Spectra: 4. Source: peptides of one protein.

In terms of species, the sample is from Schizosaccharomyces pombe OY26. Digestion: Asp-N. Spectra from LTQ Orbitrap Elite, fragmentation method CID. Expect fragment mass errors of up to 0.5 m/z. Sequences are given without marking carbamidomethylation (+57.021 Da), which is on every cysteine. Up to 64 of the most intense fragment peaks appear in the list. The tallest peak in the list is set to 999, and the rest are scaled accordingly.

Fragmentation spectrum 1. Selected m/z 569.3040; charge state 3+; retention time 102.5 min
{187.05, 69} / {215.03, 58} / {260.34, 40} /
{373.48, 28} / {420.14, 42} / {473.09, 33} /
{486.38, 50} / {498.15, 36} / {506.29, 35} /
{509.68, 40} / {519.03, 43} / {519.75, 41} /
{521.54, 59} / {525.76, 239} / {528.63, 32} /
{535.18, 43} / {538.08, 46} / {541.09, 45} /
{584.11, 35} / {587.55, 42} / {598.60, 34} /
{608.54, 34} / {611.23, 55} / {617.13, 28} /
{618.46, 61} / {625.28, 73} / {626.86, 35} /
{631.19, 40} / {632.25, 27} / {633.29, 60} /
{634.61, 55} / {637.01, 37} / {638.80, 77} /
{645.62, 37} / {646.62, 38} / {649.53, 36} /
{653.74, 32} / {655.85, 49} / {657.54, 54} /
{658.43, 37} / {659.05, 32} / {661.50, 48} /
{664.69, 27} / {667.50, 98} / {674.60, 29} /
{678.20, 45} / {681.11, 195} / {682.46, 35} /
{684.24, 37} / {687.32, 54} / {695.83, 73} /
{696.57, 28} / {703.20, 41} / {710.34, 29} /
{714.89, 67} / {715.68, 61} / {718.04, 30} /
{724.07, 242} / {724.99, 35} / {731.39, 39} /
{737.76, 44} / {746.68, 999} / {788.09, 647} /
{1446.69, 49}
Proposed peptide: DVTDQKAADEFLLKL
Chance of being right: 99%
Marked peaks: b2 215.03, y4 486.38, b14^3+ 525.76, b12^2+ 667.50, b6 687.32, y12^2+ 695.83, b13^2+ 724.07, y13^2+ 746.68, b14^2+ 788.09, b13 1446.69

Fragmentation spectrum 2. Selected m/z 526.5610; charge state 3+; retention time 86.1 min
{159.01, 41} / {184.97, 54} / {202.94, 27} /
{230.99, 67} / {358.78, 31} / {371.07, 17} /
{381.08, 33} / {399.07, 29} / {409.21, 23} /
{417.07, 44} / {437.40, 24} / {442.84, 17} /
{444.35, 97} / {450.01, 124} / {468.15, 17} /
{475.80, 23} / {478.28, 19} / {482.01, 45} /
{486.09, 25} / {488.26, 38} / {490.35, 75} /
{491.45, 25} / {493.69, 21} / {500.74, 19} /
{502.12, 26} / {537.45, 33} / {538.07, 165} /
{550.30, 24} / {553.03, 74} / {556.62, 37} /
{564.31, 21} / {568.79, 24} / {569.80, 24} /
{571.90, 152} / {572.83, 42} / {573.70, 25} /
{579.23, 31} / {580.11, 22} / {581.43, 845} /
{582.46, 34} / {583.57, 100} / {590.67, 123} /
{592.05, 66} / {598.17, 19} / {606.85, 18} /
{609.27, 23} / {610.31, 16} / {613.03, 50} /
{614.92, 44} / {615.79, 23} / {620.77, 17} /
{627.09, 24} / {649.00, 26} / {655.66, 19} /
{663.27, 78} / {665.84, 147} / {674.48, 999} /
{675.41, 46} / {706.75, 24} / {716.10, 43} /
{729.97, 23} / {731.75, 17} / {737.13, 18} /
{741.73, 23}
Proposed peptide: DDWSAWTHMKAET
Chance of being right: 99%
Marked peaks: imm. W 159.01, b3 417.07, y11^3+ 450.01, y9^2+ 538.07, y5 579.23, y10^2+ 581.43, y11^2+ 674.48

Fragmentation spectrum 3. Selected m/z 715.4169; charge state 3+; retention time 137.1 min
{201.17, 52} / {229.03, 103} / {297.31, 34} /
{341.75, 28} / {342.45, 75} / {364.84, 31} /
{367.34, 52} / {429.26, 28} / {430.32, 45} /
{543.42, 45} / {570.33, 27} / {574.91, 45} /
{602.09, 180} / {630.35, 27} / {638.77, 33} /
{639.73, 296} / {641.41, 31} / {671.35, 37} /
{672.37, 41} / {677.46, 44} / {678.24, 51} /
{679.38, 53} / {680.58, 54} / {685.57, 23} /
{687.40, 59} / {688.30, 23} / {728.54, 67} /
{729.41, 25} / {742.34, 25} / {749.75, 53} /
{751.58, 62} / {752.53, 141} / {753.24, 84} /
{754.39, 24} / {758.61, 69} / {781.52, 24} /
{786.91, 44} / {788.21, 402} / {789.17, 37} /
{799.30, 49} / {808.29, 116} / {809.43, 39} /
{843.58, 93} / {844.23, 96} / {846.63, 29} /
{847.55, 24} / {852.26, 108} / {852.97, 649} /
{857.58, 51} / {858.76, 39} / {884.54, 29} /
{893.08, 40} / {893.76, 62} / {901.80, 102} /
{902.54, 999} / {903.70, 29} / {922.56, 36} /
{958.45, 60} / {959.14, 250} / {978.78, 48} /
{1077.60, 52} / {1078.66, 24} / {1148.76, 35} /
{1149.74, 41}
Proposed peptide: DLIVEAINKAGYEGKIKIGL
Chance of being right: 99%
Marked peaks: a2 201.17, b2 229.03, y4 430.32, y5 543.42, b5 570.33, y11^2+ 574.91, y17^3+ 602.09, y18^3+ 639.73, b6 641.41, y7 728.54, y7 iso1 729.41, y14^2+ 752.53, y15^2+ 788.21, y16-H2O^2+ 843.58, y16^2+ 852.97, y8 857.58, y17^2+ 901.80, y10 1077.60, y10 iso1 1078.66, y11 1148.76

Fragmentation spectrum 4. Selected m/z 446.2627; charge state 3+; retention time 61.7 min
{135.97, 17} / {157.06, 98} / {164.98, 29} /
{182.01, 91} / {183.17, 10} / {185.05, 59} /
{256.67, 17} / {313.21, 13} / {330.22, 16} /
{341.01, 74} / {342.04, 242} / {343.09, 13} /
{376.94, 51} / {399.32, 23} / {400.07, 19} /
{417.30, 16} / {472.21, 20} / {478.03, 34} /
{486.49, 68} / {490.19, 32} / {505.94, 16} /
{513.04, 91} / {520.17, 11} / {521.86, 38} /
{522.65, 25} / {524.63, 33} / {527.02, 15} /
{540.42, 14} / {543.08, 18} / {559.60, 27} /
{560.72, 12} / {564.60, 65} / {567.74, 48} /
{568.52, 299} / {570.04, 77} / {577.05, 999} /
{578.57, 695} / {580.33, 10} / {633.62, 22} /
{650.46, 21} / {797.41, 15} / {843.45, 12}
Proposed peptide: AIQKVFARQIY
Chance of being right: 99%
Marked peaks: a2 or b3^2+ 157.06, y1 182.01, b2 185.05, y6^2+ 399.32, y8^2+ or b9-H2O^2+ 513.04, b9^2+ 521.86, y9-NH3^2+ 568.52, y9^2+ 577.05, b10^2+ 578.57, y10^2+ 633.62, y5 650.46, y6 797.41

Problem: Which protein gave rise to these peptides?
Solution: Enolase 1-1 (eno101, P40370).

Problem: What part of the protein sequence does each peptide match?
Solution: AIQKVFARQIY (2-12), DVTDQKAADEFLLKL (83-97), DLIVEAINKAGYEGKIKIGL (226-245), DDWSAWTHMKAET (301-313).

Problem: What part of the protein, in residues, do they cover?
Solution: In residues: 59 of 439, or 13%.